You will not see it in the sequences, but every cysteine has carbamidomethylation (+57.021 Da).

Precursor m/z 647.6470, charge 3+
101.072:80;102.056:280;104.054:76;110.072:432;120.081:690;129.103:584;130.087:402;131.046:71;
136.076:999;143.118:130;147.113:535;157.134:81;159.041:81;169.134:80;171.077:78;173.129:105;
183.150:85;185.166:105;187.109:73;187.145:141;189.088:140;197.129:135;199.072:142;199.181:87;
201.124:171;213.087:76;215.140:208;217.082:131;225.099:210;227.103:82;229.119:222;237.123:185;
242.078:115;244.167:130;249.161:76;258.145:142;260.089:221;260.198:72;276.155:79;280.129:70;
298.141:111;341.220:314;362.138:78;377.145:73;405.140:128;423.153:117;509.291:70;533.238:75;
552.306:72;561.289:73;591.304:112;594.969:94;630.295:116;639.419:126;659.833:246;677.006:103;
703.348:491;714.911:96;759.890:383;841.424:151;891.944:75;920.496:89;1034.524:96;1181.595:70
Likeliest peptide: (+43.01)-DTYLSHFNPRDYLEK [confident, 99%]
Formula: C87H125N23O28; Monoisotopic mass: 1939.9064 Da; Cleavages seen: 11 of 14; Taxon: Homo sapiens; Measured neutral mass: 1939.919 Da; Order not shown by the fragments: P9-D11, Y12-L13
Identified fragments: 147.113 y1 | 276.155 y2 | 552.306 y4 | 920.496 y7 | 1034.524 y8 | 1181.595 y9 | 591.304 y9 2+ | 659.833 y10 2+ | 703.348 y11 2+ | 759.890 y12 2+ | 841.424 y13 2+ | 891.944 y14 2+ | 594.969 y14 3+ | 159.041 b1 | 260.089 b2 | 423.153 b3 | 129.103 y1-H2O | 130.087 y1-NH3 | 258.145 y2-H2O | 242.078 b2-H2O | 405.140 b3-H2O | 131.046 a1 | 173.129 int(LS-CO) | 201.124 int(LS) | 225.099 int(SH) | 102.056 imm(E) | 110.072 imm(H) | 120.081 imm(F) | 136.076 imm(Y)

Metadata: The biological material was derived from Homo sapiens. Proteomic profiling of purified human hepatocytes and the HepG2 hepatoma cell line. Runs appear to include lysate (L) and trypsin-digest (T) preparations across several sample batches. Conditions of this sample: method: Q Exactive, LC-MS/MS. Digestion was done with trypsin. Frag. method: HCD.